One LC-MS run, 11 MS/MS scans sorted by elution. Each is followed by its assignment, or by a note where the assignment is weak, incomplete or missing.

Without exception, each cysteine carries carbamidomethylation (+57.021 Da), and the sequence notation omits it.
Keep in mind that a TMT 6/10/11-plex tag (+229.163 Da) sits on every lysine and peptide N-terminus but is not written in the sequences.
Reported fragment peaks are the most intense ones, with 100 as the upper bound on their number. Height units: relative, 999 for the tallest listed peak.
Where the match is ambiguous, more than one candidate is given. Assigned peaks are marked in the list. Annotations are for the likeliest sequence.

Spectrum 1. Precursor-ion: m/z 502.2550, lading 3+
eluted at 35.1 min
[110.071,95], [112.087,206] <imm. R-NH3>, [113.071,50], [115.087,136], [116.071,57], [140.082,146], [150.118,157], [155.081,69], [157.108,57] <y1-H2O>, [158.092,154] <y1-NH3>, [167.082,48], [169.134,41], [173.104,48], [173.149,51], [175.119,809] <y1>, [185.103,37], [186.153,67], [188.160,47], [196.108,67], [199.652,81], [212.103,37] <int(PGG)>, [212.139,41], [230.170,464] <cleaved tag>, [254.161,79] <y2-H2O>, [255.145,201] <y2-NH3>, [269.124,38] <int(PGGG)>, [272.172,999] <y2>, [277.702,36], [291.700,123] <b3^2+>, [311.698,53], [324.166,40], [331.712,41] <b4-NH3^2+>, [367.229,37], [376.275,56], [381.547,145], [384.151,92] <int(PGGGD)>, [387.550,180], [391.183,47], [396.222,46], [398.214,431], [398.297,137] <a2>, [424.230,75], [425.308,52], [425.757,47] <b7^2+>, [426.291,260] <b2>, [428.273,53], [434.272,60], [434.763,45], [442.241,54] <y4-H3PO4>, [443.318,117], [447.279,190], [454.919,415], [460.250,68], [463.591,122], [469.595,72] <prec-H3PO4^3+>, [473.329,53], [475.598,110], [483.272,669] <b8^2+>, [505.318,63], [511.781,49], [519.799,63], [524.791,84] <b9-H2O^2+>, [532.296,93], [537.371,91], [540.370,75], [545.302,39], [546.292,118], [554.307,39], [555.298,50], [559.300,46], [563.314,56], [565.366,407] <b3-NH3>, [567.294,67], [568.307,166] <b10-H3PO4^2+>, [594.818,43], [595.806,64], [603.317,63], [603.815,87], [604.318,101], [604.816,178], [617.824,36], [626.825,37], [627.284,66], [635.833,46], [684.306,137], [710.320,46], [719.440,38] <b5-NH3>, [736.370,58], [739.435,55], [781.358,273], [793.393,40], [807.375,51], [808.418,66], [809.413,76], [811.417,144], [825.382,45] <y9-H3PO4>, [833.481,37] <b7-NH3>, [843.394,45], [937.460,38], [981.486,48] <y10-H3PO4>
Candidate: PVRPGGGDTS[Phospho]PR [0.90] / PVRPGGGDT[Phospho]SPR [0.10]
Positional isomers that this scan does not fully resolve.
Modified residues: phosphorylation on S10
Formula: C57[13C]4H103N19[15N]O22P
Precursor mass error: +2.2 ppm
Explained intensity: 46%
Bonds covered: 6 of 11
Neutral mass: 1503.743 Da

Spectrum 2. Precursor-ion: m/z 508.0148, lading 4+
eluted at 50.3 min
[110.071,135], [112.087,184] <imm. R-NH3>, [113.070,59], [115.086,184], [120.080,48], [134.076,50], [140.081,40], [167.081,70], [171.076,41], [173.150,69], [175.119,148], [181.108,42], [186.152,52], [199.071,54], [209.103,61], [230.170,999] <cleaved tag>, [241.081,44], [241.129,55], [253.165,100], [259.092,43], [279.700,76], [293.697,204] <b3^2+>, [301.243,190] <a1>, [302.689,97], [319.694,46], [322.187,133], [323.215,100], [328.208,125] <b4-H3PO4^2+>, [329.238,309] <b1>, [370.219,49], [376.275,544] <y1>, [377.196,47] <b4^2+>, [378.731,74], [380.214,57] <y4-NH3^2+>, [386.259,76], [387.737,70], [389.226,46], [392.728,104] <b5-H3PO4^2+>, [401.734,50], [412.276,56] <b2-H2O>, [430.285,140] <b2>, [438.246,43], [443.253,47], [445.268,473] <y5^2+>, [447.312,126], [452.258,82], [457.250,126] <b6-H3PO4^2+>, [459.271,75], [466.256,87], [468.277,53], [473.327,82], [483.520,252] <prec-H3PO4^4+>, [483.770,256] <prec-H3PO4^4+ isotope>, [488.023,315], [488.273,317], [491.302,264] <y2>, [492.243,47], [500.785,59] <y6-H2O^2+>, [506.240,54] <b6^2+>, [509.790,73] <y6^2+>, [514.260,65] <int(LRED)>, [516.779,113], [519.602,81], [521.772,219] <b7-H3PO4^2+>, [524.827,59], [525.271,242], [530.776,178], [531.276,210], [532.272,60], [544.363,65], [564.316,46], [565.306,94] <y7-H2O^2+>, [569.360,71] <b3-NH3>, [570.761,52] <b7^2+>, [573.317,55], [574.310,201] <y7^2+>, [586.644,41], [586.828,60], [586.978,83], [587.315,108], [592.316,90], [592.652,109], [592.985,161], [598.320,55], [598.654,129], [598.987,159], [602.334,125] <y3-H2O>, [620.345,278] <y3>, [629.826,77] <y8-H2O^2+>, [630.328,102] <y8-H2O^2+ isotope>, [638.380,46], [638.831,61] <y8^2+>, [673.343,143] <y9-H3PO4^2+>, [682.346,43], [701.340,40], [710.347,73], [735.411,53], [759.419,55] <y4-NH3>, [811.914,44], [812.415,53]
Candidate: VTRS[Phospho]Q[Deamidated]EELREDK [0.90]
Modified residues: phosphorylation on S4 and deamidation on Q5
Formula: C76[13C]8H144N21[15N]2O32P
Precursor mass error: +0.3 ppm
Explained intensity: 51%
Bonds covered: 10 of 11
Neutral mass: 2028.030 Da

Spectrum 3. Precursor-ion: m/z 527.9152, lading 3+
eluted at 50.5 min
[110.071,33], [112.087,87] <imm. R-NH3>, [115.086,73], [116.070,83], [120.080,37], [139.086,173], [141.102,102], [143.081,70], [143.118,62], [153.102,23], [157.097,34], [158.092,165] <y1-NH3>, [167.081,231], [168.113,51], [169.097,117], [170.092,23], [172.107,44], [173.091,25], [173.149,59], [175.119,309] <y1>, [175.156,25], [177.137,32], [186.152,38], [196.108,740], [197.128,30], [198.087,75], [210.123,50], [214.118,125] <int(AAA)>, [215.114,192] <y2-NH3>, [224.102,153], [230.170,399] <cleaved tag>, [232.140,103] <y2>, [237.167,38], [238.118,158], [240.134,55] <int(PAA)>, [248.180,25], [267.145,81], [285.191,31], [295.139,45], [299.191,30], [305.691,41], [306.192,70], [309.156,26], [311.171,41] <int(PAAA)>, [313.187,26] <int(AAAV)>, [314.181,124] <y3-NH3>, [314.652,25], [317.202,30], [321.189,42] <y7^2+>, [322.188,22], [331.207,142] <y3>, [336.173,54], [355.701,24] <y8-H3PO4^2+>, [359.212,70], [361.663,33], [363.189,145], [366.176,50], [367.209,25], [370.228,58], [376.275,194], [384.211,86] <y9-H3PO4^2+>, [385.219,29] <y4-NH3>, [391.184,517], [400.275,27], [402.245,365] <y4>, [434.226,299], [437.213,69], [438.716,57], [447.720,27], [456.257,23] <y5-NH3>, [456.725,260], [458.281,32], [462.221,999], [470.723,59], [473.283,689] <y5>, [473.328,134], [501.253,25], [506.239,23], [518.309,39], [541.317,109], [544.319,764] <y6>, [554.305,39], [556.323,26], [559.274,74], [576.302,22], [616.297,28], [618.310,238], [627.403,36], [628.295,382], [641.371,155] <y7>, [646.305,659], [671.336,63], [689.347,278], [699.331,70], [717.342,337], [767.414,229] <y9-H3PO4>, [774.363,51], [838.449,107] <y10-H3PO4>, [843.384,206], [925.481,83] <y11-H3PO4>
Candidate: CAPSAGS[Phospho]PAAAVGR picked at isotope +1 [0.95]
Modified residues: phosphorylation on S7
Formula: C59[13C]4H107N19[15N]O23PS
Explained intensity: 33%
Bonds covered: 7 of 13
Neutral mass: 1580.724 Da (M+1 peak)

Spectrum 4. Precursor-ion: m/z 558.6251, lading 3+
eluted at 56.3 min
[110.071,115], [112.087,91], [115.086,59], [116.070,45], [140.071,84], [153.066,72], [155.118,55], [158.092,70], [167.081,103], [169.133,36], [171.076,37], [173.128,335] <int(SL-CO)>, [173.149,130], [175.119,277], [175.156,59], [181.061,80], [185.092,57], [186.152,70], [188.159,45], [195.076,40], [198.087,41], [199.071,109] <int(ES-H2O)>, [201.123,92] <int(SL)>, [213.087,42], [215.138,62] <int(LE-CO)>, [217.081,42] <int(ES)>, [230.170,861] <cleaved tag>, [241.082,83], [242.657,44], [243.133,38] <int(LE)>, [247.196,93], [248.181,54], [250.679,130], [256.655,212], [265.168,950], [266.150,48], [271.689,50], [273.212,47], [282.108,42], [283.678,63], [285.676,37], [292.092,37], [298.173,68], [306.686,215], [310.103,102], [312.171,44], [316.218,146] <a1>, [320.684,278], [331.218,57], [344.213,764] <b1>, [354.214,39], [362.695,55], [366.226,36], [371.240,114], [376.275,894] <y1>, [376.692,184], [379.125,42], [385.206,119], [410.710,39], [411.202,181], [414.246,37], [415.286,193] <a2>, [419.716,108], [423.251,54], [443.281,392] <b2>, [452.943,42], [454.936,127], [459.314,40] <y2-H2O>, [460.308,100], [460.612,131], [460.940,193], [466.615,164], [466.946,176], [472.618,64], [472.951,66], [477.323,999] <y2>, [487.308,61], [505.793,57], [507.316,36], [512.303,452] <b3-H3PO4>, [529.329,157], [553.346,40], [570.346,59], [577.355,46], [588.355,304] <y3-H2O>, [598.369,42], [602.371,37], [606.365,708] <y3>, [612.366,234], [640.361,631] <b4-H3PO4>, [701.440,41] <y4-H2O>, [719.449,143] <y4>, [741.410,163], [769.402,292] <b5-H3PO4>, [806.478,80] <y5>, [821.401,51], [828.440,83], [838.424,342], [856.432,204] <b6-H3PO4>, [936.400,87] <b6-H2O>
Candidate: NVS[Phospho]QESLETK picked at isotope +1 [0.99]
Modified residues: phosphorylation on S3
Formula: C62[13C]8H120N15[15N]2O27P
Explained intensity: 51%
Bonds covered: 7 of 9
Neutral mass: 1672.853 Da (M+1 peak)

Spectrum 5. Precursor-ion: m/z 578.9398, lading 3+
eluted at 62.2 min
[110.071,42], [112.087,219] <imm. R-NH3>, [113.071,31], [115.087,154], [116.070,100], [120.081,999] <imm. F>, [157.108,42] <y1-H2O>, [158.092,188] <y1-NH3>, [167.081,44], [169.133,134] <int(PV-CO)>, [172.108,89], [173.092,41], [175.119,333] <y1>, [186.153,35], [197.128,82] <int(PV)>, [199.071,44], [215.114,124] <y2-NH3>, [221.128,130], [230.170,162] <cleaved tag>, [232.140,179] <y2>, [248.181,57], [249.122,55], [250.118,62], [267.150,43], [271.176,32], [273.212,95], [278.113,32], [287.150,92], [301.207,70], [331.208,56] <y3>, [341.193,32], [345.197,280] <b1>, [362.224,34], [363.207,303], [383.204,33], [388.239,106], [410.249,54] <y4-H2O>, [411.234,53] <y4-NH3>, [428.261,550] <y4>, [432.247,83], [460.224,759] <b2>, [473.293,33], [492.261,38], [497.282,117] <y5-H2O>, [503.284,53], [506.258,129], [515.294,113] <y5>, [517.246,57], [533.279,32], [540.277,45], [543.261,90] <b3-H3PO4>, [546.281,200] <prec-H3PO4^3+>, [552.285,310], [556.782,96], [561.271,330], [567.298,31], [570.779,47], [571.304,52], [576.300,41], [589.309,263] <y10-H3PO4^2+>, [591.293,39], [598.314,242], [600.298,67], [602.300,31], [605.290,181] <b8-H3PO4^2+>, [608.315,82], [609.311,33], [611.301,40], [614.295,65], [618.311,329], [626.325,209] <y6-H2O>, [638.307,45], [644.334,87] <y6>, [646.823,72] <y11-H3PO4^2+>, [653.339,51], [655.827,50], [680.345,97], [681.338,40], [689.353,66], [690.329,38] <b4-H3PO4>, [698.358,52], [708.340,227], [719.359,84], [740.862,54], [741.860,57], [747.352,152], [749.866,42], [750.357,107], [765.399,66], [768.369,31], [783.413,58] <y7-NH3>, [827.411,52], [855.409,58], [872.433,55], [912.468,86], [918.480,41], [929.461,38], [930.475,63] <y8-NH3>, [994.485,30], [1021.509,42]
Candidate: DN[Deamidated]T[Phospho]FFRESPVGR [0.90]
Modified residues: deamidation on N2 and phosphorylation on T3
Formula: C70[13C]4H113N19[15N]O26P
Precursor mass error: -0.1 ppm
Explained intensity: 50%
Bonds covered: 8 of 11
Neutral mass: 1733.798 Da

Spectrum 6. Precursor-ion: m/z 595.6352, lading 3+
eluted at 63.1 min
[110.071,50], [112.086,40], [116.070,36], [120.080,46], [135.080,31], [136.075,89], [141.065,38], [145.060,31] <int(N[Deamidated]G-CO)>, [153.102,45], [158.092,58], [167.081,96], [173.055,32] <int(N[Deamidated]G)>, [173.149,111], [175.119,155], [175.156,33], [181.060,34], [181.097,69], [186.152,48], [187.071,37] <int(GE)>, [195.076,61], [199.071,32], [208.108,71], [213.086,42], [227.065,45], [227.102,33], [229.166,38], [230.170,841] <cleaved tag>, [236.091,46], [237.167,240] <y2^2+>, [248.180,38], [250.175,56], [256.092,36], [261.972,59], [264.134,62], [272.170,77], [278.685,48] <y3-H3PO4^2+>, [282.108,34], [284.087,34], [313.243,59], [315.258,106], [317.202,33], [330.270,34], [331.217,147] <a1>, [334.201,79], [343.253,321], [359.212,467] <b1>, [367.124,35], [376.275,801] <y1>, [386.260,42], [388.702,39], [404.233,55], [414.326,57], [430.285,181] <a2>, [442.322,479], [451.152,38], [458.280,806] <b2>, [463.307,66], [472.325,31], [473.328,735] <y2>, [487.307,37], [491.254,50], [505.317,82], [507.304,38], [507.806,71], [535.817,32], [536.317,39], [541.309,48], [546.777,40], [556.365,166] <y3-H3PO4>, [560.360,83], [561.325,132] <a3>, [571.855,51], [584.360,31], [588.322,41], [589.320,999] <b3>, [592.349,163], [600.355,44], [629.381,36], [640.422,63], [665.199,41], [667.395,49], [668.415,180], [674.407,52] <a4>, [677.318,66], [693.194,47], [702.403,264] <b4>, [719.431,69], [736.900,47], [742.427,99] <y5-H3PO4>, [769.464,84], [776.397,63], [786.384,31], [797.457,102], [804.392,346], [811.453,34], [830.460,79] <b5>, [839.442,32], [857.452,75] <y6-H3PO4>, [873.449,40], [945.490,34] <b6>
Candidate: EVMLQN[Deamidated]GET[Phospho]PK [0.90]
Modified residues: deamidation on N6 and phosphorylation on T9
Formula: C68[13C]8H128N15[15N]2O27PS
Precursor mass error: +0.3 ppm
Explained intensity: 54%
Bonds covered: 8 of 10
Neutral mass: 1783.884 Da

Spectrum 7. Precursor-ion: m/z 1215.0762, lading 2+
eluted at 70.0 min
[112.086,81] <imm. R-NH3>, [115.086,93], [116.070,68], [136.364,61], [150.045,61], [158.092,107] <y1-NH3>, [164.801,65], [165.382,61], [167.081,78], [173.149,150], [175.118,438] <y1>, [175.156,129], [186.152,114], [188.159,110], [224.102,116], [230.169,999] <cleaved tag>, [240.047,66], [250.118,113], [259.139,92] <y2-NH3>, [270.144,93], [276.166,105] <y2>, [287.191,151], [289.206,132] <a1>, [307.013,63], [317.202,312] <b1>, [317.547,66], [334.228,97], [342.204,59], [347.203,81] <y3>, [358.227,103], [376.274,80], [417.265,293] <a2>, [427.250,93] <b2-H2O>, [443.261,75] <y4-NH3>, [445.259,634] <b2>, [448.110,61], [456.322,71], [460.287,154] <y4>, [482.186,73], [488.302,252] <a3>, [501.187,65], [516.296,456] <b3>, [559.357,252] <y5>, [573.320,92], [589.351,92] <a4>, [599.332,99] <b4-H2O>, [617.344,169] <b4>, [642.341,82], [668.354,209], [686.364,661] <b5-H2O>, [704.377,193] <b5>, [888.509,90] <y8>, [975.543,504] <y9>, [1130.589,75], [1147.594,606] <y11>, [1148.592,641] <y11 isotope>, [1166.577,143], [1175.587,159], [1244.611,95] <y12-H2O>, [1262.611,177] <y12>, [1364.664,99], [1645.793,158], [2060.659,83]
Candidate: SQATSPGQT[Phospho]N[Deamidated]GDSSLEVLATR [0.85]
Modified residues: phosphorylation on T9 and deamidation on N10
Formula: C93[13C]4H163N27[15N]O42P
Precursor mass error: +2.3 ppm
Explained intensity: 70%
Bonds covered: 14 of 20
Neutral mass: 2428.138 Da

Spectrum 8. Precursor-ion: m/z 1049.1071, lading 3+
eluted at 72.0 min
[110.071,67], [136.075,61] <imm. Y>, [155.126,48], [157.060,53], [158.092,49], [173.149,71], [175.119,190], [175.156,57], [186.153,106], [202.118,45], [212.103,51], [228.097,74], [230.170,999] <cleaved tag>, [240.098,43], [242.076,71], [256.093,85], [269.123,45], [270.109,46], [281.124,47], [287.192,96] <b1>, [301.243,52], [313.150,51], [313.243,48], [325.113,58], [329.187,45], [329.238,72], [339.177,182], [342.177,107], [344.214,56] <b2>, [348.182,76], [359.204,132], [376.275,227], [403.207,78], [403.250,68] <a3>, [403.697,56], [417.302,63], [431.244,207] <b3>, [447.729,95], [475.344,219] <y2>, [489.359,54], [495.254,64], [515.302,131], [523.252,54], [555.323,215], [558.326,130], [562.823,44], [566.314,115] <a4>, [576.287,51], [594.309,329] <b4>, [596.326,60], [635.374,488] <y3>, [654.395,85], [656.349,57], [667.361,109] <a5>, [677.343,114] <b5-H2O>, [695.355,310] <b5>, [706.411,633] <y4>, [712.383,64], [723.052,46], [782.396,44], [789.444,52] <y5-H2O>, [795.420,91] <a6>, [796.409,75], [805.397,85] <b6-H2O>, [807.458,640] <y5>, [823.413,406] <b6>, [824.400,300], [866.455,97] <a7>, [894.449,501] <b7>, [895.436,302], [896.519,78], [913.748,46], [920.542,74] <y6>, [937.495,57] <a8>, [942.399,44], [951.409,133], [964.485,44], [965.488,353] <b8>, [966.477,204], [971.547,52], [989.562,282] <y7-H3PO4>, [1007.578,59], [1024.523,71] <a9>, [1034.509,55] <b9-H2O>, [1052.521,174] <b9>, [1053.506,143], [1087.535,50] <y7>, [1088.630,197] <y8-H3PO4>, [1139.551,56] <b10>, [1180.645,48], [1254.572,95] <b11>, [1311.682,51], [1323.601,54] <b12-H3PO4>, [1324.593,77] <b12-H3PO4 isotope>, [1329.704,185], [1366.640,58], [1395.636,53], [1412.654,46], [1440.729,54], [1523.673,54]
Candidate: GGSYTQAASSDS[Phospho]AQGS[Phospho]DVS[Phospho]LTACKV [0.70]
Neutral mass: 3144.299 Da

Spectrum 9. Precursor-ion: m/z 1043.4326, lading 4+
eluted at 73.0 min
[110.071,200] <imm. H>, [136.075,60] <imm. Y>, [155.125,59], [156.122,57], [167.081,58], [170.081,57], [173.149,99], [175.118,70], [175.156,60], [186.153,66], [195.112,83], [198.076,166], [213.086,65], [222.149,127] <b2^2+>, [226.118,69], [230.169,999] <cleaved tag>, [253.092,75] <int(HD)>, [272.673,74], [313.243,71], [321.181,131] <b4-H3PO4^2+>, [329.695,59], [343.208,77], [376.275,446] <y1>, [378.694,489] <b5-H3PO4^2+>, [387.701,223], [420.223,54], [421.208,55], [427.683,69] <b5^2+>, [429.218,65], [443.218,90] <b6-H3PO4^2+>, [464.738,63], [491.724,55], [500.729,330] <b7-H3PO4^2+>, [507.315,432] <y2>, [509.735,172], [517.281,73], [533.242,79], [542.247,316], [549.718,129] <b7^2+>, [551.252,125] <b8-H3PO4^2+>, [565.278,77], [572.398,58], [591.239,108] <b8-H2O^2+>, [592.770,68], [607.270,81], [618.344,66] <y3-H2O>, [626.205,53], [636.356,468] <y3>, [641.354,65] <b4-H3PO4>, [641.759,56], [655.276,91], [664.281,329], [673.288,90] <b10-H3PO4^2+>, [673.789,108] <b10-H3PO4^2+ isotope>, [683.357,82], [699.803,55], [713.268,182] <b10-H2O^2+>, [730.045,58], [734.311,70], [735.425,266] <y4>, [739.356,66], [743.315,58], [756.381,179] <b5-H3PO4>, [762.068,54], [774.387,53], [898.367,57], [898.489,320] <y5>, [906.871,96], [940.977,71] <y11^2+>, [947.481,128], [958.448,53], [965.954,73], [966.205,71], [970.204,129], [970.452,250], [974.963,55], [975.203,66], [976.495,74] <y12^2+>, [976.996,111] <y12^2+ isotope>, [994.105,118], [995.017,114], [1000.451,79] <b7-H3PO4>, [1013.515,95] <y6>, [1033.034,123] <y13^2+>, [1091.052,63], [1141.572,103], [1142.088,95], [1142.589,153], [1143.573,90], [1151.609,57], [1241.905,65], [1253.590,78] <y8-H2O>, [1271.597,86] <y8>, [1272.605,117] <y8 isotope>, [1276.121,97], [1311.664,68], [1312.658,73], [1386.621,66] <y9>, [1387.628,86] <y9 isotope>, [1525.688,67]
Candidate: GRES[Phospho]DEDTEDAS[Phospho]ET[Phospho]DLAKHDEEDYVEMK [0.40] / GRES[Phospho]DEDT[Phospho]EDAS[Phospho]ETDLAKHDEEDYVEMK [0.35] / GRES[Phospho]DEDT[Phospho]EDASET[Phospho]DLAKHDEEDYVEMK [0.25]
Positional isomers that this scan does not fully resolve.
Neutral mass: 4169.701 Da

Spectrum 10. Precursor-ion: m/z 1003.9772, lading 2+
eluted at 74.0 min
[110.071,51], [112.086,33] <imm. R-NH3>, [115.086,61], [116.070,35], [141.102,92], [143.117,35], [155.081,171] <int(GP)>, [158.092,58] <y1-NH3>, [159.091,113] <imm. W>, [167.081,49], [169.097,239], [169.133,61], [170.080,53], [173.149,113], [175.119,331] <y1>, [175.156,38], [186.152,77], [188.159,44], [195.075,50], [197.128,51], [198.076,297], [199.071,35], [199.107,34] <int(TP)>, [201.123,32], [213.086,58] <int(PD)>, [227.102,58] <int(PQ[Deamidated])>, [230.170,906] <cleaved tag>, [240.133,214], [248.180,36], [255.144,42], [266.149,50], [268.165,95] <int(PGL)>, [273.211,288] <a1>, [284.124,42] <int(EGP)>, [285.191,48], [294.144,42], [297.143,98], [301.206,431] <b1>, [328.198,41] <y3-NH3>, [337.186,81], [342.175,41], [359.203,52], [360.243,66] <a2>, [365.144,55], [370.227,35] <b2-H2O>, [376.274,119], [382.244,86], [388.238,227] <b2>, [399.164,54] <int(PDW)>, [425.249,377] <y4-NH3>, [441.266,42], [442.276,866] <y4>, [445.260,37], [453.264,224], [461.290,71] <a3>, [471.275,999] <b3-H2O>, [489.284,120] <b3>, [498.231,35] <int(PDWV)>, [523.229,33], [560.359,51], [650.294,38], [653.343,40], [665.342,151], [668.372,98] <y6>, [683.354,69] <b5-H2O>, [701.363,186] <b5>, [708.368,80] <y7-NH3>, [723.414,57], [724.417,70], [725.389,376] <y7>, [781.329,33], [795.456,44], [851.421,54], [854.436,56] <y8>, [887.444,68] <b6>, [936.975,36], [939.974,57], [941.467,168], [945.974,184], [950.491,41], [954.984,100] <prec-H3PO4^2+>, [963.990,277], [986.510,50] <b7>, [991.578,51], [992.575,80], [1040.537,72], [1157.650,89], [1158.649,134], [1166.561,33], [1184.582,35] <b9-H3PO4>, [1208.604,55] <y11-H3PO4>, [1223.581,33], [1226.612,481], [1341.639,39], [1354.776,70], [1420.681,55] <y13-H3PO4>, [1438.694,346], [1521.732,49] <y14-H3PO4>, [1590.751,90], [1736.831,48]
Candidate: ASTPDWVS[Phospho]EGPQ[Deamidated]PGLR [0.90]
Modified residues: phosphorylation on S8 and deamidation on Q12
Formula: C82[13C]4H133N21[15N]O31P
Precursor mass error: +2.5 ppm
Explained intensity: 55%
Bonds covered: 11 of 15
Neutral mass: 2005.940 Da

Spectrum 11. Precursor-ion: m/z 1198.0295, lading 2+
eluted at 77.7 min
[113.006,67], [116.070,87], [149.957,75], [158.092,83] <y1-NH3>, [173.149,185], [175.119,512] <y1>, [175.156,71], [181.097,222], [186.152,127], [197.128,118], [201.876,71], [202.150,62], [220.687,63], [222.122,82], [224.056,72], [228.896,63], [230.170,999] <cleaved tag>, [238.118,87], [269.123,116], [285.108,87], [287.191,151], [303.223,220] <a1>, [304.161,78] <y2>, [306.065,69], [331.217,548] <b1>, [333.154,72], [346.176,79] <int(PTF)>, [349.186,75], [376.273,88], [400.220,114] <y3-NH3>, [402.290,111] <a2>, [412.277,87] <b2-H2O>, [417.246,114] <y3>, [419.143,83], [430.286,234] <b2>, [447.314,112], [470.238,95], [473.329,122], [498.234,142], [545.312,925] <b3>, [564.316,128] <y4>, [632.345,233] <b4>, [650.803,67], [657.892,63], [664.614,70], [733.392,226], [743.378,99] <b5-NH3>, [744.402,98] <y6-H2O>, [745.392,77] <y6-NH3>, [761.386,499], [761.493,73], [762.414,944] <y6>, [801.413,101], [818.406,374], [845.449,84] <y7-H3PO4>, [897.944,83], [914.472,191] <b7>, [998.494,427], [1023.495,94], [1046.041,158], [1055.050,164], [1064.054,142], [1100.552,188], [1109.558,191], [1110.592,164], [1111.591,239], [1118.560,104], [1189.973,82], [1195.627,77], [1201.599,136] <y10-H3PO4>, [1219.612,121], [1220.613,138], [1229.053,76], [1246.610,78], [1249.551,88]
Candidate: TVDSQGPT[Phospho]PVCT[Phospho]PTFLER picked at isotope +1 [0.95]
Modified residues: phosphorylation on T8 and phosphorylation on T12
Formula: C94[13C]4H159N24[15N]O38P2S
Explained intensity: 47%
Bonds covered: 10 of 17
Neutral mass: 2394.044 Da (M+1 peak)

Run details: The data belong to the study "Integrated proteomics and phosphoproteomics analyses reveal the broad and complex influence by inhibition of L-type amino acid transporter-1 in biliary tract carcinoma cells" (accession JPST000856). The sample material stems from Homo sapiens. Recorded for this sample: strain: HuCCT1; material: biliary tract cancer cells; extract: IMAC phosphopeptide enrichment. Digestion protease: trypsin. Acquisition was done on Q Exactive.